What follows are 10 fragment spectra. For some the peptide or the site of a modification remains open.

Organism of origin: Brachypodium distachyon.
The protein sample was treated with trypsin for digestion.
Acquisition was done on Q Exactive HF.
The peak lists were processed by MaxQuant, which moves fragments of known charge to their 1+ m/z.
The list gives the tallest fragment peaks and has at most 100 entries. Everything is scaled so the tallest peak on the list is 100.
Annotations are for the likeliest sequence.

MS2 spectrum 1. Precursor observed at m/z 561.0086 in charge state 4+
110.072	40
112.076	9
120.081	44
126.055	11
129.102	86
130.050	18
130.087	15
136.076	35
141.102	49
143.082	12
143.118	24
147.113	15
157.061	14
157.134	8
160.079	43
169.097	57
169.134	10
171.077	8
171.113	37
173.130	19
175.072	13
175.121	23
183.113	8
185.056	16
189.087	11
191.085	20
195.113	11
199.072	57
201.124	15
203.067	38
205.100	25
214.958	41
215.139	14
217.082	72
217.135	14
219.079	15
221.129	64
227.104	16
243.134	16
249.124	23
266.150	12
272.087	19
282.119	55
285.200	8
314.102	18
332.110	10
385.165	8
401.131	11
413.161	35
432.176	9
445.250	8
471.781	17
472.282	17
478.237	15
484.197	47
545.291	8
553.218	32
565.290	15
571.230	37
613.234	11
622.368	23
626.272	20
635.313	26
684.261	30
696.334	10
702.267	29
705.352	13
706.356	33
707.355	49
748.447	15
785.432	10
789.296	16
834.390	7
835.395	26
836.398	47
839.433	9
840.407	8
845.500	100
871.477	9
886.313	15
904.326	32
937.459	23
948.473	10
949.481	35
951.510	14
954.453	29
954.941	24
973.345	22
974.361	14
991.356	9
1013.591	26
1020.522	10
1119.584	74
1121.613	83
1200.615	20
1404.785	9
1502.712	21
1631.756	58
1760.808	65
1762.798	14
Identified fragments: y1 +K 147.113, y5 622.368, y6 +Y 785.432, y12 1502.712, y13 +E 1631.756, y14 +E 1760.808, y1-H2O 129.102, y1-NH3 130.087, y10-NH3 2+ 635.313, a2 205.100, imm. F 120.081, imm. Y 136.076
Candidate peptides:
* MTTFEESERESEYGYVRK (fairly confident, 90%)
PTMs: none; Intensity explained: 17%; From protein: V-type proton ATPase catalytic subunit A (LOC100842214, I1GVU2); Residues: 7-24; Taxon: Brachypodium distachyon; Residues the ladder does not order: M1-F4, S7-E12, G14-R17

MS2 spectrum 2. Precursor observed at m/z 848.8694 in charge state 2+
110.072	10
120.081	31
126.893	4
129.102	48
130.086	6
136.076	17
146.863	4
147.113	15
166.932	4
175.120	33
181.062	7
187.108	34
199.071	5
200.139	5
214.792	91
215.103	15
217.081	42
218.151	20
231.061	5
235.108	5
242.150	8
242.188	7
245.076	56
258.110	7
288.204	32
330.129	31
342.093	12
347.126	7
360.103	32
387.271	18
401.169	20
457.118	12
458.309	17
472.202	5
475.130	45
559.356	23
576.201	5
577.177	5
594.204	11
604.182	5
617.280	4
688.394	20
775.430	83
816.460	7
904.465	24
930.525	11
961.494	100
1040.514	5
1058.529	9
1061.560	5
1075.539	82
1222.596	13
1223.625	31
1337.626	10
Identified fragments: y1 +R 175.120, y2 +L 288.204, y3 +V 387.271, y4 +A 458.309, y5 +T 559.356, y6 +E 688.394, y7 +S 775.430, y8 +E 904.465, y9 +G 961.494, y10 +N 1075.539, y11 +F 1222.596, y12 +D 1337.626, b2 +DE 245.076, b3 +D 360.103, b4 +D 475.130, b3-H2O 342.093, b4-H2O 457.118, b5-H2O 604.182, a2 217.081, int(DD) 231.061, imm. F 120.081
Candidate peptides:
* DEDDFNGESETAVLR (confident, 99%)
PTMs: none; Intensity explained: 60%; From protein: Uncharacterized protein (LOC100827723, I1IQE0); Residues: 128-142; Taxon: Brachypodium distachyon; Residues the ladder does not order: D1-E2

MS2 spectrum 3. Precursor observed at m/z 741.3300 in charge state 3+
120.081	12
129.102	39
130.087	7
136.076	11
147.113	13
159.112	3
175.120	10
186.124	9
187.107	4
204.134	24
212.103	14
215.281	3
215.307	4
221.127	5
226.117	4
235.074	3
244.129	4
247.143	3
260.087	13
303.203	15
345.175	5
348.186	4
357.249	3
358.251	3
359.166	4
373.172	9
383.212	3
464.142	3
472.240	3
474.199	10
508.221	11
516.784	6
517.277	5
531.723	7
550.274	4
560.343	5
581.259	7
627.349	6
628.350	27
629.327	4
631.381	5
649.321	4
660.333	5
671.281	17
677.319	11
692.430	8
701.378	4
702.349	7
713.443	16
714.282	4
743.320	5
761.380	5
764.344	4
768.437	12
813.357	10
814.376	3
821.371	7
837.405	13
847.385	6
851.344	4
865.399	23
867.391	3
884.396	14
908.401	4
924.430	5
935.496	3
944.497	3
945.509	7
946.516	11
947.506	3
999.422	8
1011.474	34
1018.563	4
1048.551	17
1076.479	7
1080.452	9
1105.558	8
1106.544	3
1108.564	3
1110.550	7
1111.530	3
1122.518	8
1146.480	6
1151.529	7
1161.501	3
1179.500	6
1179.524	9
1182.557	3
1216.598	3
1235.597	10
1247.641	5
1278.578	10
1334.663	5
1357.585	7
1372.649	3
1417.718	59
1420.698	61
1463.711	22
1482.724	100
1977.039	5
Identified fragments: y1 +K 147.113, y3 +NS 348.186, y4 +C[Carbamidomethyl] 508.221, y5 +Y 671.281, y7 +AA 813.357, y8 +A 884.396, y9 +D 999.422, y10 +F 1146.480, y12 +PN 1357.585, b6 677.319, b7 +S 764.344, b8 +T 865.399, y1-H2O 129.102, y1-NH3 130.087, b8-H2O 847.385, a6 649.321, a8 837.405, imm. F 120.081, imm. Y 136.076
Candidate peptides:
* FRGGC[Carbamidomethyl]VSTPNFDAAAYC[Carbamidomethyl]NSK (confident, 99%)
PTMs: carbamidomethylation on C5 and carbamidomethylation on C17; Intensity explained: 22%; From protein: Subtilisin-like protease (BRADI_2g51440v3, A0A0Q3N0I0); Residues: 169-188; Taxon: Brachypodium distachyon; Residues the ladder does not order: F1-V6, P9-N10, N18-S19

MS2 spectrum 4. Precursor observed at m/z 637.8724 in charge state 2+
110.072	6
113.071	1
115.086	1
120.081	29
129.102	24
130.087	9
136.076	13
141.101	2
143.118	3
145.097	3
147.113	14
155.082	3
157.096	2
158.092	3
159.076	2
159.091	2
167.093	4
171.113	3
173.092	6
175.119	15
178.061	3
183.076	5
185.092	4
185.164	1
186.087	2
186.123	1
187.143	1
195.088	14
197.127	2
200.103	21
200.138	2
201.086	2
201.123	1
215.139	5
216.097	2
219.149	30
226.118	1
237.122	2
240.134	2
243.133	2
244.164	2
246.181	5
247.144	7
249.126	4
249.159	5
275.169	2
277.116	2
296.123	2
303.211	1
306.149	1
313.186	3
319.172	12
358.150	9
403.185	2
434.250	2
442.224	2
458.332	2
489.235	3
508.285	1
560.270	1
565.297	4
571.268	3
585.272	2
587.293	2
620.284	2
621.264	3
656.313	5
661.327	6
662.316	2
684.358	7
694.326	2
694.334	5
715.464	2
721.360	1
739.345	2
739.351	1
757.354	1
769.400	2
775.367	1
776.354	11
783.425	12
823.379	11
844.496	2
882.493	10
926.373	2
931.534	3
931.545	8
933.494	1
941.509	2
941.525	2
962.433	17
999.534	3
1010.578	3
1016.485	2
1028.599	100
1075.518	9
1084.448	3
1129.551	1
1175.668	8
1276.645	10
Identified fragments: y1 +K 147.113, y2 +V 246.181, y4 +IV 458.332, y6 +KE 715.464, y8 +SE 931.545, y9 +P 1028.599, y10 +F 1175.668, b2 +VF 247.144, b5 +PSE 560.270, y1-H2O 129.102, y1-NH3 130.087, a2 219.149, int(PSEKE) 571.268, int(PSEKEI) 684.358, imm. F 120.081
Candidate peptides:
* VFPSEKEIVVK (confident, 99%)
PTMs: none; Intensity explained: 42%; From protein: Succinate--CoA ligase [ADP-forming] subunit beta, mitochondrial (LOC100835038, I1IBP6); Residues: 65-75; Taxon: Brachypodium distachyon; Residues the ladder does not order: S4-E5, K6-E7, I8-V9

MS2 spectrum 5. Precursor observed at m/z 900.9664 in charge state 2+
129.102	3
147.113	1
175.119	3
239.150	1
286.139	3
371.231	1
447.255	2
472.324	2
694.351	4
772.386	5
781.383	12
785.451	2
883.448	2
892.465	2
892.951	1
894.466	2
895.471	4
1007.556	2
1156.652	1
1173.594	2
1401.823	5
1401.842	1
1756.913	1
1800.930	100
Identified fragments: y1 +R 175.119, y4 +IAL 472.324, y10 1173.594, b2-NH3 239.150, prec-NH3 2+ 892.465, prec 1800.930
Candidate peptides:
* VRGWETENVEEIALR (tentative, 60%)
* other (tentative, 40%)

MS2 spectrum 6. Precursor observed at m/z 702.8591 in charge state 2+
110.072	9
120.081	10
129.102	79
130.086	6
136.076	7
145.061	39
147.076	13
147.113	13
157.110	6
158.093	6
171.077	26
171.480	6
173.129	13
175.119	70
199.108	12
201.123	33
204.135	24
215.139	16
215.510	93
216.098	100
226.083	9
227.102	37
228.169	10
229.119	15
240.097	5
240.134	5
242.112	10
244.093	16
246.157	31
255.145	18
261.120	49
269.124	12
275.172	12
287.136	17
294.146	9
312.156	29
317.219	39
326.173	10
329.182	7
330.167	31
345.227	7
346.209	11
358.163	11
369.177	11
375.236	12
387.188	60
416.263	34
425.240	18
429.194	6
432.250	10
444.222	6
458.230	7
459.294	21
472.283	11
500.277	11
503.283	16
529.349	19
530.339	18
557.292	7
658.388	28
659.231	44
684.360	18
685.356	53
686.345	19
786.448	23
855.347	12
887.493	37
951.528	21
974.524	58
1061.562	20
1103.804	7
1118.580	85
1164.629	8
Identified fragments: y1 +R 175.119, y2 +A 246.157, y3 +V 345.227, y4 +A 416.263, y5 +I 529.349, y6 +E 658.388, y7 +Q 786.448, y8 +T 887.493, y9 +S 974.524, y10 +S 1061.562, y11 +G 1118.580, b2 +SG 145.061, b3 +A 216.098, b4 +A 287.136, y1-H2O 157.110, y1-NH3 158.093, b4-H2O 269.124
Candidate peptides:
* SGAAGSSTQEIAVAR (confident, 99%)
PTMs: none; Intensity explained: 35%; From protein: DNA damage-binding protein 1 (LOC100843379, I1HX09); Residues: 30-44; Taxon: Brachypodium distachyon; Residues the ladder does not order: S1-G2

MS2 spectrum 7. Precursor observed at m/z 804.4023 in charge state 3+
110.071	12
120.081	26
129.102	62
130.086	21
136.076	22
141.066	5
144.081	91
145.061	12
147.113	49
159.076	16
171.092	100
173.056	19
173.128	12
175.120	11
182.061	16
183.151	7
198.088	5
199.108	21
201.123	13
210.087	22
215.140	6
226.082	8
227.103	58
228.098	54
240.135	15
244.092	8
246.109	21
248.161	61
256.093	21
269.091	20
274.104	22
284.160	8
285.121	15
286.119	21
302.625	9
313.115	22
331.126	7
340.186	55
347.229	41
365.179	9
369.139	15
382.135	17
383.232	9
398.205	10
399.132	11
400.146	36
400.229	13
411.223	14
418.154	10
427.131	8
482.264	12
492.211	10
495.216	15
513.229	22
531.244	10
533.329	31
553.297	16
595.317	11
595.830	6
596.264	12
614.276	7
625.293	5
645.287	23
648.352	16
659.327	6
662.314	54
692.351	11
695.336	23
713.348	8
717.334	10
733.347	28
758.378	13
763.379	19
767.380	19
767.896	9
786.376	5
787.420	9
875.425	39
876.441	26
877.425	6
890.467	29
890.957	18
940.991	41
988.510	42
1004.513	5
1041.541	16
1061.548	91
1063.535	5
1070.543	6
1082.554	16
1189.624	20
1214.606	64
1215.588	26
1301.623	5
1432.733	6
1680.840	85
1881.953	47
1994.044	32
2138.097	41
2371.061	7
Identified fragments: y1 +K 147.113, y2 +T 248.161, y3 +V 347.229, y5 +SV 533.329, y6 +D 648.352, y7 +D 763.379, y10 +GAI 1004.513, y11 +G 1061.548, y12 +K 1189.624, y12 2+ 595.317, y14 +NE 1432.733, y15 2+ +T 767.380, y16 +F 1680.840, y17 2+ +V 890.467, y18 2+ +T 940.991, y19 +L 1994.044, y21 +GS 2138.097, b2 +DG 173.056, b3 +T 274.104, b4 +G 331.126, b5 +S 418.154, b6 +L 531.244, y1-H2O 129.102, y1-NH3 130.086, y4-NH3 2+ 215.140, y15-H2O 2+ 758.378, y19-H2O 2+ 988.510, b3-H2O 256.093, b4-H2O 313.115, b5-H2O 400.146, b6-H2O 513.229, b7-H2O 614.276, b8-H2O 713.348, b14-H2O 2+ 695.336, a2 145.061, a3 246.109, int(GT-H2O) 141.066, int(GT) 159.076, int(SL-CO) 173.128, int(SL) 201.123, int(NE-H2O) 226.082, int(NE) 244.092, int(FTNE) 492.211, imm. F 120.081
Candidate peptides:
* DGTGSLTVFTNEKGGAIDDSVVTK (confident, 99%)
PTMs: none; Intensity explained: 48%; From protein: Aminomethyltransferase (LOC100824957, I1J202); Residues: 115-138; Taxon: Brachypodium distachyon; Residues the ladder does not order: D1-G2, N11-E12, G15-I17, S20-V21

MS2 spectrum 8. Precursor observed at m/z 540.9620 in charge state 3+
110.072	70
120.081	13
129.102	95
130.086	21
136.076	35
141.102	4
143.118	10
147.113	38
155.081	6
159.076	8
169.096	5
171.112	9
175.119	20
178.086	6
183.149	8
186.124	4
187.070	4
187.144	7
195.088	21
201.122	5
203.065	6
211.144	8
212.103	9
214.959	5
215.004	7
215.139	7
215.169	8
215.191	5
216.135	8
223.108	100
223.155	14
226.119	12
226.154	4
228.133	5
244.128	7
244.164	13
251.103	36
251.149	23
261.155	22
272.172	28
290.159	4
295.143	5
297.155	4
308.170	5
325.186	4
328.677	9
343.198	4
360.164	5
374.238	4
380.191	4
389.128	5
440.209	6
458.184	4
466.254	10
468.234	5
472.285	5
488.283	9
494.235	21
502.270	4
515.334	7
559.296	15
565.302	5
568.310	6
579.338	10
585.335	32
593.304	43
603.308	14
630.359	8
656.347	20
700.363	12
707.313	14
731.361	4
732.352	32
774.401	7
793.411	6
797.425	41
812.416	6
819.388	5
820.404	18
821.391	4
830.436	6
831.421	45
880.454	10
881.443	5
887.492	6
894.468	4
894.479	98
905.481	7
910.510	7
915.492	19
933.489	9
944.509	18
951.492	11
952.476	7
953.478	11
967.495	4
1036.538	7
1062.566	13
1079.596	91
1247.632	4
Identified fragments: y1 +K 147.113, y2 +N 261.155, y3 +L 374.238, y4 +N 488.283, y5 +P 585.335, y6 +D 700.363, y8 +SK 915.492, b2 +HL 251.149, b3 +E 380.191, b4 +N 494.235, b5 +V 593.304, b5 2+ 297.155, b7 +IS 793.411, b9 +KD 1036.538, b11 +PN 1247.632, y1-H2O 129.102, y1-NH3 130.086, y2-NH3 244.128, y5-NH3 568.310, a2 223.155, int(PNL) 325.186, imm. H 110.072
Candidate peptides:
* HLENVISKDPNLNK (confident, 99%)
PTMs: none; Intensity explained: 30%; From protein: phosphoglucomutase (alpha-D-glucose-1,6-bisphosphate-dependent) (LOC100845876, I1GUT5); Residues: 531-544; Taxon: Brachypodium distachyon; Residues the ladder does not order: H1-L2

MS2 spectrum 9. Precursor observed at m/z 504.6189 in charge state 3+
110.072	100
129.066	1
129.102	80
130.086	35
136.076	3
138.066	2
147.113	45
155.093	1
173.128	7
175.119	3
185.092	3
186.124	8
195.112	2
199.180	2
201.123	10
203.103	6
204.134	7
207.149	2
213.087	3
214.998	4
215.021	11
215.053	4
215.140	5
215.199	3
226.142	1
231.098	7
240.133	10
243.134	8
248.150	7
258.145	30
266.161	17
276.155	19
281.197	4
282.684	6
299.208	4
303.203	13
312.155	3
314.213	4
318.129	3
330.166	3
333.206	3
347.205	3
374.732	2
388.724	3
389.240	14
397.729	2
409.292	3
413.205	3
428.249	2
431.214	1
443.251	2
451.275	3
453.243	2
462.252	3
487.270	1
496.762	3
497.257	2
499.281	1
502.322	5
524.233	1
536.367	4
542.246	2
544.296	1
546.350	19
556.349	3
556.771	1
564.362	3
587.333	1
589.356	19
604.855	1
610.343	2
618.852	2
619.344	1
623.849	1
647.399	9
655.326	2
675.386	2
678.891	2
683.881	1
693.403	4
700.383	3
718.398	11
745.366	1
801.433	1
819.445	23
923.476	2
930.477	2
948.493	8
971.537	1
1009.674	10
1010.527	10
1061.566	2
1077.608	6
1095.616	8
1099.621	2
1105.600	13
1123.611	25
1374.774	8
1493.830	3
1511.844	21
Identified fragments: y1 +K 147.113, y2 +E 276.155, y3 +L 389.240, y4 +L 502.322, y5 +S 589.356, y6 +E 718.398, y7 +T 819.445, y8 +E 948.493, y9 +L 1061.566, y11 2+ +GK 623.849, y12 +K 1374.774, b2 +HK 266.161, b4 +GK 451.275, b4 2+ 226.142, b5 +L 564.362, b5 2+ 282.684, b6 +E 693.403, b6 2+ 347.205, b7 2+ +T 397.729, b8 2+ +E 462.252, b9 +S 1010.527, b10 +L 1123.611, b11 2+ +L 618.852, y1-H2O 129.102, y1-NH3 130.086, y2-H2O 258.145, y6-H2O 700.383, y7-H2O 801.433, y8-H2O 930.477, y12-H2O 2+ 678.891, b2-H2O 248.150, b5-H2O 546.350, b7-H2O 2+ 388.724, b8-H2O 2+ 453.243, b9-H2O 2+ 496.762, b9-NH3 2+ 497.257, b10-H2O 1105.600, b11-NH3 2+ 610.343, a5 536.367, a10 1095.616, prec 1511.844, int(SL-CO) 173.128, int(KG) 186.124, int(SL) 201.123, int(ET-CO) 203.103, int(ET-H2O) 213.087, int(LE-CO) 215.140, int(ET) 231.098, int(LE) 243.134, int(GKL) 299.208, int(ESL-H2O) 312.155, int(TES) 318.129, int(ESL) 330.166, int(GKLE) 428.249, int(TESL) 431.214, int(ESLL) 443.251, imm. H 110.072
Candidate peptides:
* HKGKLETESLLEK (confident, 99%)
PTMs: none; Intensity explained: 81%; From protein: NAD-dependent epimerase/dehydratase domain-containing protein (LOC100821428, I1IIN2); Residues: 187-199; Taxon: Brachypodium distachyon; Residues the ladder does not order: G3-K4

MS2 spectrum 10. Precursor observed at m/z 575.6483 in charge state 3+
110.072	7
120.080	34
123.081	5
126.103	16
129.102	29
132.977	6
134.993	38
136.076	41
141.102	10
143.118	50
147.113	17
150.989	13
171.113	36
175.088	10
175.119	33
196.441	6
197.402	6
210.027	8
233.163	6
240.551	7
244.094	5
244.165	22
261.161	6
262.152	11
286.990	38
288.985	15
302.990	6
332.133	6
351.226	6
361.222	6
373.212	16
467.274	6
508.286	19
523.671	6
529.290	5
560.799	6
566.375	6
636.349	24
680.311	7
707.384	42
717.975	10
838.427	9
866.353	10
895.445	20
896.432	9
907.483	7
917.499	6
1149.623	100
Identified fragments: y1 +R 175.119, y2 +S 262.152, y3 +V 361.222, y4 +F 508.286, y5 +Q 636.349, y6 +A 707.384, y7 +M 838.427, y8 +G 895.445, b5 566.375, imm. F 120.080, imm. Y 136.076
Candidate peptides:
* RKLPAYTGMAQFVSR (confident, 99%)
PTMs: none; Intensity explained: 31%; Residues the ladder does not order: R1-A5, Y6-T7